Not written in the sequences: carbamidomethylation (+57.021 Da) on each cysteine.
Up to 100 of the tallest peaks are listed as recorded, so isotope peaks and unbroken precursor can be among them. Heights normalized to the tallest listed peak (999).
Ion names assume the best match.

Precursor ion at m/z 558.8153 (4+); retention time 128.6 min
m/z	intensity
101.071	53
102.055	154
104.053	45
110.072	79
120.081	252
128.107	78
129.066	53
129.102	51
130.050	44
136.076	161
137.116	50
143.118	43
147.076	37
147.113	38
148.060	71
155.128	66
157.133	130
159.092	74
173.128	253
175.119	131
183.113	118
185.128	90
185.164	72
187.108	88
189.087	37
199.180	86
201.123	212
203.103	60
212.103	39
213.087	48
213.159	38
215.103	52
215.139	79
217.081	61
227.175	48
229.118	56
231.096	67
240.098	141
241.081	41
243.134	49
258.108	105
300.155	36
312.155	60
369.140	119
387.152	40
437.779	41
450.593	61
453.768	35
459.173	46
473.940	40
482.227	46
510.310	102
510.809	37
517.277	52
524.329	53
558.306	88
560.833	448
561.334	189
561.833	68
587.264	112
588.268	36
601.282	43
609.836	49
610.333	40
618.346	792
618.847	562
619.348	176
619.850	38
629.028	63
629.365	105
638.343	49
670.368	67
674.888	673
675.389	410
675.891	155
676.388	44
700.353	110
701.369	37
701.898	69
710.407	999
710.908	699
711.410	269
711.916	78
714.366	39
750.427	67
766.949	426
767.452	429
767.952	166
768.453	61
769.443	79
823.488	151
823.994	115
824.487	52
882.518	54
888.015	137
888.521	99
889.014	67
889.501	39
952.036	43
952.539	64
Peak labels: 101.071 (imm. Q) | 102.055 (imm. E) | 110.072 (imm. H) | 157.133 (internal LA-CO) | 173.128 (a2) | 175.119 (y1) | 183.113 (b2-H2O) | 185.128 (internal LA) | 185.164 (internal VL-CO) | 189.087 (internal DT-CO) | 199.180 (internal LL-CO) | 201.123 (b2) | 203.103 (internal TE-CO) | 213.087 (internal TE-H2O) | 213.159 (internal VL) | 215.139 (internal TI) | 217.081 (internal DT) | 227.175 (internal LL) | 229.118 (internal LD) | 231.096 (internal TE) | 240.098 (internal EQ-H2O) | 243.134 (internal EL) | 258.108 (internal EQ) | 300.155 (internal ALD) | 312.155 (b3-H2O) | 369.140 (internal EQE-H2O) | 387.152 (internal EQE) | 453.768 (y7++) | 473.940 (y12+++) | 510.310 (y8++) | 510.809 (y8++ isotope) | 524.329 (y4) | 560.833 (y9++) | 561.334 (y9++ isotope) | 561.833 (y9++ 2nd isotope) | 587.264 (b5) | 588.268 (b5 isotope) | 609.836 (y10-NH3++) | 610.333 (y10-NH3++ isotope) | 618.346 (y10++) | 618.847 (y10++ isotope) | 619.348 (y10++ 2nd isotope) | 619.850 (y10++ 3rd isotope) | 674.888 (y11++) | 675.389 (y11++ isotope) | 675.891 (y11++ 2nd isotope) | 676.388 (y11++ 3rd isotope) | 700.353 (b6) | 701.898 (y12-NH3++) | 710.407 (y12++) | 710.908 (y12++ isotope) | 711.410 (y12++ 2nd isotope) | 711.916 (y12++ 3rd isotope) | 750.427 (y6) | 766.949 (y13++) | 767.452 (y13++ isotope) | 767.952 (y13++ 2nd isotope) | 768.453 (y13++ 3rd isotope) | 823.488 (y14++) | 823.994 (y14++ isotope) | 888.015 (y15++) | 888.521 (y15++ isotope) | 889.501 (y7-NH3) | 952.036 (y16++) | 952.539 (y16++ isotope)
Suggested sequence: VTEQELLALDTIRPEHVLR
Confidence: very high
Modifications: none | Chemical formula: C98H166N28O31 | Precursor error: +2.1 ppm | Intensity explained: 82% | Backbone bonds with an ion: 14 of 18 | Organism: Homo sapiens | Measured neutral mass: 2231.232 Da | Order not shown by the fragments: V1-T2, P14-E15, H16-L18

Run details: Species of origin: Homo sapiens. Acquired with HCD fragmentation.